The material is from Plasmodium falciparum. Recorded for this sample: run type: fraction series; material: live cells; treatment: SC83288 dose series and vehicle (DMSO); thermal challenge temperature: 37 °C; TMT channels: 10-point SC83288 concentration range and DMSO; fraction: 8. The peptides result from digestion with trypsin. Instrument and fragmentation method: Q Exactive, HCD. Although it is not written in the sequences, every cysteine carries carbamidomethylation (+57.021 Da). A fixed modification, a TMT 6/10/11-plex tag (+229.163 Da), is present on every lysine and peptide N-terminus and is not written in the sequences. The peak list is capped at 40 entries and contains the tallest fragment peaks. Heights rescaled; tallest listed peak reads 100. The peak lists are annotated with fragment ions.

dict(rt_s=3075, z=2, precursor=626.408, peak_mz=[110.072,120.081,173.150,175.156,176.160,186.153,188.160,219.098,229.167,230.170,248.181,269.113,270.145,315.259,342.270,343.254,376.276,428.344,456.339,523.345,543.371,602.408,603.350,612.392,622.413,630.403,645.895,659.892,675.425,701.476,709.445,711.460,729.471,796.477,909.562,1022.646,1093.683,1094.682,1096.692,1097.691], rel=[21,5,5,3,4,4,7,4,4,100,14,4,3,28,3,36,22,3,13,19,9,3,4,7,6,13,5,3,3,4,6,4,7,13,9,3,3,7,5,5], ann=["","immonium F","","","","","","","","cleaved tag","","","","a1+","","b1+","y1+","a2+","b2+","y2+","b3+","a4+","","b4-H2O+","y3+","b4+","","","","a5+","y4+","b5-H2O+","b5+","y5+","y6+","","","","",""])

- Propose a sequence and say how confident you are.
  IISSVFK [confident]